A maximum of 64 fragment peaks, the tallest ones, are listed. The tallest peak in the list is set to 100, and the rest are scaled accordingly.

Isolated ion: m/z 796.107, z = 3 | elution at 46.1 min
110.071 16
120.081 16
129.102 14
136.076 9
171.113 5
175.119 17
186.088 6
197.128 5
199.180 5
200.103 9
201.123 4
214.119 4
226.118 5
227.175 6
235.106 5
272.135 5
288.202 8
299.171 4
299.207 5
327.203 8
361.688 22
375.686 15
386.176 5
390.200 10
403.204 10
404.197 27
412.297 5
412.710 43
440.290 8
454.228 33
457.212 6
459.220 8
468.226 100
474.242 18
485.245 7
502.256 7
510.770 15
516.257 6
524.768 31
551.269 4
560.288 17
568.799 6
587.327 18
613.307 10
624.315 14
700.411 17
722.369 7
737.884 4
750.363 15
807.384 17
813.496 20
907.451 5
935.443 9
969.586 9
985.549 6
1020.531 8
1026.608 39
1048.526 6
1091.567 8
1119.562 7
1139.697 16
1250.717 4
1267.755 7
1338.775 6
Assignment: AQERAGHGQLAQLGGVLLLAGGNR 0.99
Chemical formula: C101H172N36O31; Order not fixed by the main ion series: A1-Q2, E3-R4, A5-G6, G21-N23
What each peak is:
m/z 175.12: y1
m/z 403.20: y4
m/z 474.24: y5
m/z 587.33: y6
m/z 700.41: y7
m/z 813.50: y8
m/z 969.59: y10
m/z 1026.61: y11
m/z 1139.70: y12
m/z 1267.76: y13
m/z 1338.78: y14
m/z 200.10: b2
m/z 485.25: b4
m/z 613.31: b6
m/z 750.36: b7
m/z 375.69: b7^2
m/z 807.38: b8
m/z 404.20: b8^2
m/z 935.44: b9
m/z 468.23: b9^2
m/z 1048.53: b10
m/z 524.77: b10^2
m/z 1119.56: b11
m/z 560.29: b11^2
m/z 624.32: b12^2
m/z 737.88: b15^2
m/z 272.14: y2-17
m/z 386.18: y4-17
m/z 457.21: y5-17
m/z 1250.72: y13-17
m/z 459.22: b9-18^2
m/z 516.26: b10-17^2
m/z 722.37: a7
m/z 907.45: a9
m/z 1020.53: a10
m/z 1091.57: a11
m/z 171.11: LG internal
m/z 186.09: GQ internal
m/z 199.18: LL-28 internal
m/z 214.12: GGV internal
m/z 227.18: LL internal
m/z 299.17: GQL internal
m/z 327.20: LGGV internal
m/z 110.07: imm. H

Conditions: Sample details: run type: standard. Peptide fragmentation: HCD. Origin: chemical peptide synthesis.